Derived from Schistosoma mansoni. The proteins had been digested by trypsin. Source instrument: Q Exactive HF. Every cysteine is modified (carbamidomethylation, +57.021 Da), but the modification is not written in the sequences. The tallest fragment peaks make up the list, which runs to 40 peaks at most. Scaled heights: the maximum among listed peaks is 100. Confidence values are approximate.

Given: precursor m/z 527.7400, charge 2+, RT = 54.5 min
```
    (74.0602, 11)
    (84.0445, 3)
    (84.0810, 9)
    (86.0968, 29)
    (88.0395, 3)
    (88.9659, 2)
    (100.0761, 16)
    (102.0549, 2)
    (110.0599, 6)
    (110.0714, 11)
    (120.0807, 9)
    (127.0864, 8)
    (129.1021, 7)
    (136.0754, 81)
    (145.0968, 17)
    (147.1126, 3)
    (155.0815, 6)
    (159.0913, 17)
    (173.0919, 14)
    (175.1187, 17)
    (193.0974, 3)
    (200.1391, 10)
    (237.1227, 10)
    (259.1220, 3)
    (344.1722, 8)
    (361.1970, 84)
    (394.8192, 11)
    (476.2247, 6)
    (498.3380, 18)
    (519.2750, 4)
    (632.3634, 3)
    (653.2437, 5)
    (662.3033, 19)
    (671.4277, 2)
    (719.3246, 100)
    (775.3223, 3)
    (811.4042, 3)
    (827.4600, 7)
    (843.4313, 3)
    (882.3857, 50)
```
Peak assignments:
imm T	74.06
imm D	88.04
imm Y	136.08
a2	145.10
b2-H2O	155.08
imm W	159.09
b2	173.09
y1	175.12
y2-NH3	344.17
y2	361.20
y3	476.22
y4	662.30
y5	719.32
y6	882.39
Shortlist:
  ATYGWDWR	confident, 99%
Modifications: none
Bonds covered: 6 of 7
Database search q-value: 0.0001
Measured neutral mass: 1053.465 Da
Residues whose order the peaks leave open: A1-T2